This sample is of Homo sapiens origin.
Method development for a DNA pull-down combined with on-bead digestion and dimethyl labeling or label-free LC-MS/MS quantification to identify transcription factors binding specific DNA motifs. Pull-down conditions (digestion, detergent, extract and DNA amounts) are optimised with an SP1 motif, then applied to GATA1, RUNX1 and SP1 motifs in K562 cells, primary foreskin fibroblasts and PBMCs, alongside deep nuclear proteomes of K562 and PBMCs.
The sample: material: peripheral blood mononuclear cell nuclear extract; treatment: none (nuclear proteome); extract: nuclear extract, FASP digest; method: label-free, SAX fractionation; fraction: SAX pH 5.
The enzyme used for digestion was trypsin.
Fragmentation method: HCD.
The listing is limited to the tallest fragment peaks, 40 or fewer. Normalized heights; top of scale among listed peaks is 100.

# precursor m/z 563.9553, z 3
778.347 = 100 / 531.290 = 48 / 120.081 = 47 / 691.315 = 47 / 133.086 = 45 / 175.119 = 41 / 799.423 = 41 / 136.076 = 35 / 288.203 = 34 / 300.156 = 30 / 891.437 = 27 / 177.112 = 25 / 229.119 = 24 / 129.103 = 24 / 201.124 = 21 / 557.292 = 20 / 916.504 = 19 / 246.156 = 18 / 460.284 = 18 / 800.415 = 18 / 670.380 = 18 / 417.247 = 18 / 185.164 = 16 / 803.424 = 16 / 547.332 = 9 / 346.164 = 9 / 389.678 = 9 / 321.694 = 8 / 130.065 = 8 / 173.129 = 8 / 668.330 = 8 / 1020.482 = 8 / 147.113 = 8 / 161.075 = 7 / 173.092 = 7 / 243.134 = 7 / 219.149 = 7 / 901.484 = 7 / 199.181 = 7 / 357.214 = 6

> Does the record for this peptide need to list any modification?
Yes, the peptide is modified: carbamidomethylation on C10.

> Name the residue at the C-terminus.
Arginine, R.

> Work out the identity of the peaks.
778.347 -> y6; 531.290 -> y4; 691.315 -> y5; 175.119 -> y1; 799.423 -> b7; 288.203 -> y2; 891.437 -> y7; 229.119 -> int(DL); 201.124 -> int(LS); 557.292 -> b5; 670.380 -> b6; 417.247 -> y3; 346.164 -> y5++; 389.678 -> y6++; 173.129 -> int(LS-CO); 1020.482 -> y8; 173.092 -> a2; 243.134 -> int(LE); 357.214 -> int(KDL)

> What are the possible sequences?
AEKDLLELSC(cam)NELR
How sure: high, 99%

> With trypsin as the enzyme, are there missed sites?
No cut occurred after K3, so the count is 1.